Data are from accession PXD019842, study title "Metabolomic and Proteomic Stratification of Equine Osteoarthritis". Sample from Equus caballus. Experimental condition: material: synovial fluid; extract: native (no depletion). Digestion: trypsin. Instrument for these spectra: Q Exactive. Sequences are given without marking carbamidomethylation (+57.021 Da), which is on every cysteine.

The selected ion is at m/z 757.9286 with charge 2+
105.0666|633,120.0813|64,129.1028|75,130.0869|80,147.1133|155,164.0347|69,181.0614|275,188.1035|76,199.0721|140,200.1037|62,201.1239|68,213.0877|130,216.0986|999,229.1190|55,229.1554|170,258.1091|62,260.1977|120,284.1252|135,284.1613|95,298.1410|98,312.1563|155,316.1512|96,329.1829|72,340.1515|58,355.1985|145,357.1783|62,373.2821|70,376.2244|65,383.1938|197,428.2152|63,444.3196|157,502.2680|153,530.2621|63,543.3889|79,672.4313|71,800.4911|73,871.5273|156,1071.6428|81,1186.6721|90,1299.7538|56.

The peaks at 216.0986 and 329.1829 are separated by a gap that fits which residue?
Gap: 113.0843 | Match: leucine or isoleucine (L/I) | Residue mass: 113.0841

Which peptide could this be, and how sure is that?
1. SQLDSLAQEVALLK: confident

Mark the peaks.
mz,ion
129.1028,y(1)-H2O
130.0869,y(1)-NH3
147.1133,y(1)
188.1035,a(2)
199.0721,b(2)-NH3
200.1037,AQ internal
201.1239,SL internal
216.0986,b(2)
229.1190,LD internal
258.1091,QE internal
260.1977,y(2)
298.1410,LDS-H2O internal
312.1563,b(3)-NH3
316.1512,LDS internal
329.1829,b(3)
357.1783,QLD internal
373.2821,y(3)
428.2152,AQEV internal
444.3196,y(4)
543.3889,y(5)
672.4313,y(6)
800.4911,y(7)
871.5273,y(8)
1071.6428,y(10)
1186.6721,y(11)
1299.7538,y(12)